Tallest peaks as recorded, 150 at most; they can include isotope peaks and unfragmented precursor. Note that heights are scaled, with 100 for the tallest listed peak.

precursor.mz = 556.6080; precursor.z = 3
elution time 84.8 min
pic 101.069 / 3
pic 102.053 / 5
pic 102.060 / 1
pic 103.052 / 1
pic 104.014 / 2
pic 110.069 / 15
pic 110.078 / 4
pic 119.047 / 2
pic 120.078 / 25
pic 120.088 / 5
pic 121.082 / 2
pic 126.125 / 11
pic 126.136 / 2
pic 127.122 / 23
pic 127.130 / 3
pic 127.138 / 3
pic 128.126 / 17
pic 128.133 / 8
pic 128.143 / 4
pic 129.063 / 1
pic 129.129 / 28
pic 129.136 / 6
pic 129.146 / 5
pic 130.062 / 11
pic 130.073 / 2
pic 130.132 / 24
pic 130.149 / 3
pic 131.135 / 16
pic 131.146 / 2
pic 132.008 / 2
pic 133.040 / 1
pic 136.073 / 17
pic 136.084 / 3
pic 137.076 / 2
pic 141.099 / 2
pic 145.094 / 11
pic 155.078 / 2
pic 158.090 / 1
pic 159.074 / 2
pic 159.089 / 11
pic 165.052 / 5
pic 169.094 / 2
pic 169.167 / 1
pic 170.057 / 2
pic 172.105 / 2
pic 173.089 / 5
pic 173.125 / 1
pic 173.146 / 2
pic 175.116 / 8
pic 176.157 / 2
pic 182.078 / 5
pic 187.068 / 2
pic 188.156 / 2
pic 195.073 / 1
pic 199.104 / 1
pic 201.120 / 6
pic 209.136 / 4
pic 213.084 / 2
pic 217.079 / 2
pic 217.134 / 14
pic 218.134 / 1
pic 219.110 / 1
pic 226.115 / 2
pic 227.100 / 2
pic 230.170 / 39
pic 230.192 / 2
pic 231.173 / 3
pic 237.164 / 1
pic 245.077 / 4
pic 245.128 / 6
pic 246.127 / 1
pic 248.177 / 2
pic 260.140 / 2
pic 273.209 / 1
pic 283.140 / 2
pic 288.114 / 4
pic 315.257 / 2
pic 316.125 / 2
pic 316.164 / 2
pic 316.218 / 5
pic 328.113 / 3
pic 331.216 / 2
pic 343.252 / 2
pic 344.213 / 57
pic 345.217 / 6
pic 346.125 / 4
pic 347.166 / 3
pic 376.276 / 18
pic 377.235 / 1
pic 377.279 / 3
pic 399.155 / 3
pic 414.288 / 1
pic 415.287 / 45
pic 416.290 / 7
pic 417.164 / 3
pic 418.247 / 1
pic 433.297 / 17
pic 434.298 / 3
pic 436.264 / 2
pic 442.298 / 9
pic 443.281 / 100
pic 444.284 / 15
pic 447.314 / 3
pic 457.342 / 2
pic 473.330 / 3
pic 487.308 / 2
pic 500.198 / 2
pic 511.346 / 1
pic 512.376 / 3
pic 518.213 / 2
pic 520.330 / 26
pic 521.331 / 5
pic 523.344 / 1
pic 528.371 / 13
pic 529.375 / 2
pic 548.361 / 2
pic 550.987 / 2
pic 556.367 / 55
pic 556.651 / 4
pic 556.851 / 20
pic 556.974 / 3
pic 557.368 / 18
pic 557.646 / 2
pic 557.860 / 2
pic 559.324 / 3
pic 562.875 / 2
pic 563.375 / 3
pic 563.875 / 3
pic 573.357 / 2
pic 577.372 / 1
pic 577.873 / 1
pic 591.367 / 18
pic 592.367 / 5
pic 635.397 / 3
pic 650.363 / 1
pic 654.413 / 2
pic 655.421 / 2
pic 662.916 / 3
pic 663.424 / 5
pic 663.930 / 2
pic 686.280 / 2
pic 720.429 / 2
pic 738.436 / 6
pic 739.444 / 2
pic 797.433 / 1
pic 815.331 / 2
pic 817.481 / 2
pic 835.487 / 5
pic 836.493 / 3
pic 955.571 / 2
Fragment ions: 126.125 [reporter], 126.136 [reporter], 127.122 [reporter], 127.130 [reporter], 127.138 [reporter], 128.126 [reporter], 128.133 [reporter], 128.143 [reporter], 129.129 [reporter], 129.136 [reporter], 129.146 [reporter], 130.132 [reporter], 130.149 [reporter], 131.135 [reporter], 131.146 [reporter], 230.170 [tag ion], 231.173 [tag ion 13C], 316.164 [internal PFA], 328.113 [internal DET-H2O], 346.125 [internal DET], 376.276 [y(1)+], 377.279 [y(1)+ 13C], 399.155 [b(4)-H2O+], 415.287 [y(2)-H2O+], 416.290 [y(2)-H2O+ 13C], 417.164 [b(4)+], 418.247 [y(6)++], 433.297 [y(2)+], 434.298 [y(2)+ 13C], 500.198 [b(5)-H2O+], 518.213 [b(5)+], 520.330 [y(3)+], 521.331 [y(3)+ 13C], 573.357 [y(4)-H2O+], 591.367 [y(4)+], 592.367 [y(4)+ 13C], 686.280 [b(6)-H2O+], 720.429 [y(5)-H2O+], 738.436 [y(5)+], 739.444 [y(5)+ 13C], 817.481 [y(6)-H2O+], 835.487 [y(6)+], 836.493 [y(6)+ 13C]
Proposed peptides: {"TADETWEPFASGK(tmt)": 0.99}
Modifications: a TMT 6/10/11-plex tag on K13
Molecular formula: C72[13C]4H111N16[15N]O25
Mass error: -1.2 ppm
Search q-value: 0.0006
Protein: Transthyretin (TTR, A0A8C0YWX6)
Position in protein: 56-68
Protein's organism: Canis lupus
Precursor neutral mass: 1666.802 Da
Order taken from the database: T1-E4, W6-E7

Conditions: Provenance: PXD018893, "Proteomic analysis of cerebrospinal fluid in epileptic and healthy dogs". Species of origin: Canis lupus familiaris. Sample details: material: cerebrospinal fluid. Enzymatic digestion was performed using trypsin. Spectrometer: Q Exactive Plus.